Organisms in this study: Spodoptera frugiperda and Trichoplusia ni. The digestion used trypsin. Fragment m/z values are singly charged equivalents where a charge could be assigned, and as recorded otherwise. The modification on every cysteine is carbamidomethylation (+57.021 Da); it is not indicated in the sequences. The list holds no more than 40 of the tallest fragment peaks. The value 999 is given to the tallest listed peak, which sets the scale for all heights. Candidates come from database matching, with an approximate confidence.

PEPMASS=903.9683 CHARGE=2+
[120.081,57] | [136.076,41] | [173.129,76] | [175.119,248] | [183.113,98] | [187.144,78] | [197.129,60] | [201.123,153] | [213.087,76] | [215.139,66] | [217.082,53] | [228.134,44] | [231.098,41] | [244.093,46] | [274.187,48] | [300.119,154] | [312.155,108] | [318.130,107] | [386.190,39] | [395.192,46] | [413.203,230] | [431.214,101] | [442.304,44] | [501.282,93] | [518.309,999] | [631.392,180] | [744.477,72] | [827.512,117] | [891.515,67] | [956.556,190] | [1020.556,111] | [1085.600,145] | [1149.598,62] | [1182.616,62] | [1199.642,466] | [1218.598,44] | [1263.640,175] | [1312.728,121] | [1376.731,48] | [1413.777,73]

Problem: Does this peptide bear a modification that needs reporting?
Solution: The answer is yes: oxidation on M9.

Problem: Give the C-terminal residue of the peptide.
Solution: Arginine, R.

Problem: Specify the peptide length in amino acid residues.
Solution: The peptide has 15 residues.

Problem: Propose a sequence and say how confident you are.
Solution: LSETINEEM[Oxidation]LLPFVR, 0.99

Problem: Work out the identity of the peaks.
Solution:
- imm F, 120.081
- a2, 173.129
- y1, 175.119
- b2-H2O, 183.113
- int TI-CO, 187.144
- int TI-H2O, 197.129
- b2, 201.123
- int ET-H2O, 213.087
- int TI, 215.139
- int SE, 217.082
- int IN, 228.134
- int ET, 231.098
- int NE, 244.093
- y2, 274.187
- int SET-H2O, 300.119
- b3-H2O, 312.155
- int SET, 318.130
- b4-H2O, 413.203
- b4, 431.214
- y4-NH3, 501.282
- y4, 518.309
- y5, 631.392
- y6, 744.477
- y7-CH4SO, 827.512
- y7, 891.515
- y8-CH4SO, 956.556
- y8, 1020.556
- y9-CH4SO, 1085.600
- y9, 1149.598
- y10-CH4SO, 1199.642
- y10, 1263.640
- y11-CH4SO, 1312.728
- y11, 1376.731
- y12-CH4SO, 1413.777

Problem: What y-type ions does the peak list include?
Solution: y1, y2, y4, y5, y6, y7, y8, y9, y10 and y11.